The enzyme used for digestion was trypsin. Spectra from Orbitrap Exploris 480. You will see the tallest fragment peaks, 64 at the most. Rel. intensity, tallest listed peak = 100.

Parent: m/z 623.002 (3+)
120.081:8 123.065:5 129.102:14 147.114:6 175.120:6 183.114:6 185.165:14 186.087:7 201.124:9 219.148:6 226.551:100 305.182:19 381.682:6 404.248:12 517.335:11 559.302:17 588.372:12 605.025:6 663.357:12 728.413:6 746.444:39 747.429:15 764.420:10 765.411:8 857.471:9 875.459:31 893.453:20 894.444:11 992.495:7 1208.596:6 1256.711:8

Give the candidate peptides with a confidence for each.
GQVHQLTEVEGTALVGTK (99%)

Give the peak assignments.
147.114: y1 | 305.182: y3 | 404.248: y4 | 517.335: y5 | 588.372: y6 | 746.444: y8 | 186.087: b2 | 663.357: b6 | 893.453: b8 | 129.102: y1-H2O | 857.471: y9-H2O